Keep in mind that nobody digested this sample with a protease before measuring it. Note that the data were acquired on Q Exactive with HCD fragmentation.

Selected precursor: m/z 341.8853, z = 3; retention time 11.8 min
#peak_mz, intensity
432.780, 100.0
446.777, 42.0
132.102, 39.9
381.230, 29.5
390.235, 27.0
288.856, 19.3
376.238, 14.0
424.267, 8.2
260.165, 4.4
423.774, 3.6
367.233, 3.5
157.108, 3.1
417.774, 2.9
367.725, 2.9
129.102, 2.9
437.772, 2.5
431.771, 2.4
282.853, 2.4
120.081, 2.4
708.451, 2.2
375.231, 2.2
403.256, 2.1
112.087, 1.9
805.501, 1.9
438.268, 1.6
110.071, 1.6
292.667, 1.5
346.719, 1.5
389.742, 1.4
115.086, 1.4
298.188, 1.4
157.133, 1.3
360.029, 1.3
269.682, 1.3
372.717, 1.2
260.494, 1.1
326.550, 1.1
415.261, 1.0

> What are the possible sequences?
  RPKRPGSLL [very strong, 99%]

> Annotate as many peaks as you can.
mz,ion
446.777,b8++
132.102,y1
381.230,b7-H2O++
390.235,b7++
437.772,b8-H2O++
112.087,immonium R-NH3
438.268,b8-NH3++
346.719,b6++
269.682,b4++

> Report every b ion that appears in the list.
b4, b6, b7 and b8.

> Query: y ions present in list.
y1.

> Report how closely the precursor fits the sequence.
The calculated value is m/z 341.8856, and the resulting error is -0.8 ppm.